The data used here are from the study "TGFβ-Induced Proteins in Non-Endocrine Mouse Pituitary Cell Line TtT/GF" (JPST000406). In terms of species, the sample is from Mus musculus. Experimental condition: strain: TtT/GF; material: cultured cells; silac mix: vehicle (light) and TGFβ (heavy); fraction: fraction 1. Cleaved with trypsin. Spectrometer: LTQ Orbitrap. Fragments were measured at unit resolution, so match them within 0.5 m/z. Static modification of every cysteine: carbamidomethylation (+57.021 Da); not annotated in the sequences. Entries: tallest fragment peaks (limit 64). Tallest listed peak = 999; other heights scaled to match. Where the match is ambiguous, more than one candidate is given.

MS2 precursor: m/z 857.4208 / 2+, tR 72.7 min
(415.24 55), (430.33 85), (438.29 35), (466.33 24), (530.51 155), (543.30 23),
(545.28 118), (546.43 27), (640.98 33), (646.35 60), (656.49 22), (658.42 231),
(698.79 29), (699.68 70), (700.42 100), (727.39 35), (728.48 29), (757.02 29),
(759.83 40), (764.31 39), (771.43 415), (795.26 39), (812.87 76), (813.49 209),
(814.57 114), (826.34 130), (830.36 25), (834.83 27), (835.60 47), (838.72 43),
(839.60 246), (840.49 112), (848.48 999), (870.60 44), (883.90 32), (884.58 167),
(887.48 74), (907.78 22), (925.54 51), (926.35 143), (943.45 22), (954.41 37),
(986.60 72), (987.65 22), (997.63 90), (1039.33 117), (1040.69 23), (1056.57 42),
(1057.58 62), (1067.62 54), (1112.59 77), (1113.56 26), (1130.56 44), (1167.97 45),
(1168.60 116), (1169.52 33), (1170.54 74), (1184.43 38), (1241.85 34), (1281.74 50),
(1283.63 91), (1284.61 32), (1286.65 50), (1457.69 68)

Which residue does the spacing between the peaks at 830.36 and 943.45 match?
That is a gap of 113.09, so it matches leucine or isoleucine (L/I) (residue mass 113.08).

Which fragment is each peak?
y_3 (415.24), y_4 (530.51), y_5 (658.42), b_6-NH3 (700.42), y_6 (771.43), b_7-NH3 (813.49), b_7-NH3 iso1 (814.57), b_7 (830.36), precursor-H2O^2+ (848.48), y_7 (884.58), b_8-H2O (925.54), b_8-NH3 (926.35), b_8 (943.45), y_8 (997.63), b_9 (1056.57), y_9 (1112.59), y_9 iso1 (1113.56), y_10 (1241.85), b_11-H2O (1281.74), y_12 (1457.69)

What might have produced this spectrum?
QQSEEDLLLQDFSR[Label:13C(6)]
Conf.: near certain

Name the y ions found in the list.
y3, y4, y5, y6, y7, y8, y9, y10 and y12.

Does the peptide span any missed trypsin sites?
Zero.